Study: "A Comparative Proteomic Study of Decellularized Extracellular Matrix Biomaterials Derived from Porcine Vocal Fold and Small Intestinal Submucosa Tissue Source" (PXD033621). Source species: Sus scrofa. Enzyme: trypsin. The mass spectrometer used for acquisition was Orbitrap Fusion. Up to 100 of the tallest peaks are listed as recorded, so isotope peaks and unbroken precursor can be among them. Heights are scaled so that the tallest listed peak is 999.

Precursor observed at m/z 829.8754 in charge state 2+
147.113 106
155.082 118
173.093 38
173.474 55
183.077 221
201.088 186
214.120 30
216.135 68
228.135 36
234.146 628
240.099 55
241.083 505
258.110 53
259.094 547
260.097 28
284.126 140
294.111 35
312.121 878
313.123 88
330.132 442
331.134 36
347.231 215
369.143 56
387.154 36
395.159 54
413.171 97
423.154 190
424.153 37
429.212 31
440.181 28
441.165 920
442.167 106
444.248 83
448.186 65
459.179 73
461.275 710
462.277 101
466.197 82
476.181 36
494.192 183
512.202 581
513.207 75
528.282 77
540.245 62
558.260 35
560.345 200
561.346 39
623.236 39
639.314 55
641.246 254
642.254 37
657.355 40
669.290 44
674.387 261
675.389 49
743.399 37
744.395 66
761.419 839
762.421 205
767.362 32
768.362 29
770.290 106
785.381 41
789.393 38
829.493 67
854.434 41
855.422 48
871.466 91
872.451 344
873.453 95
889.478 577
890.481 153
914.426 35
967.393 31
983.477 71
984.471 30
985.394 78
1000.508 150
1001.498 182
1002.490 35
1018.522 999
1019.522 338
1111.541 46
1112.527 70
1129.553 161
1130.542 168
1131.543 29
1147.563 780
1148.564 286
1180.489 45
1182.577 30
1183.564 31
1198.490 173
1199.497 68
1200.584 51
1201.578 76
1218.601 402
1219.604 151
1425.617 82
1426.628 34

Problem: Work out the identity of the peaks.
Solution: y1 +K 147.113 | y2 +S 234.146 | y3 +L 347.231 | y4 +N 461.275 | y5 +V 560.345 | y6 +N 674.387 | y7 +S 761.419 | y8 +Q 889.478 | y9 +E 1018.522 | y10 +E 1147.563 | y11 +A 1218.601 | b2 +[-17.0265]-QA 183.077 | b3 +E 312.121 | b4 +E 441.165 | b5 +A 512.202 | b6 +E 641.246 | b7 +E 770.290 | b11 1198.490 | b13 +NL 1425.617 | y2-H2O 216.135 | y4-NH3 444.248 | y6-NH3 657.355 | y7-H2O 743.399 | y7-NH3 744.395 | y8-H2O 871.466 | y8-NH3 872.451 | y9-H2O 1000.508 | y9-NH3 1001.498 | y10-H2O 1129.553 | y10-NH3 1130.542 | y11-H2O 1200.584 | y11-NH3 1201.578 | b3-H2O 294.111 | b4-H2O 423.154 | b5-H2O 494.192 | b6-H2O 623.236 | b11-H2O 1180.489 | a2 155.082 | a3 284.126 | a4 413.171 | internal AE-CO 173.093 | internal AE 201.088 | internal NV 214.120 | internal NL 228.135 | internal EQ-H2O 240.099 | internal EE-H2O 241.083 | internal EQ 258.110 | internal EE 259.094 | internal AEE 330.132 | internal EEQ-H2O 369.143 | internal EEQ 387.154 | internal QSNV 429.212 | internal EE M+1 260.097 | b3 M+1 313.123 | internal AEE M+1 331.134 | b4-H2O M+1 424.153 | b4 M+1 442.167 | y4 M+1 462.277 | b5 M+1 513.207 | y5 M+1 561.346 | b6 M+1 642.254 | y6 M+1 675.389 | y7 M+1 762.421 | y8-NH3 M+1 873.453 | y8 M+1 890.481 | y9 M+1 1019.522 | y10-NH3 M+1 1131.543 | y10 M+1 1148.564 | b11 M+1 1199.497 | y11 M+1 1219.604 | b13 M+1 1426.628

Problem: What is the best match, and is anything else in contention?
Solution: [-17.0265]-QAEEAEEQSNVNLSK (0.99)

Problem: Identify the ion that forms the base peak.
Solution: You are looking at y9 at m/z 1018.522, which corresponds to the last 9 residues (EQSNVNLSK), charge 1+.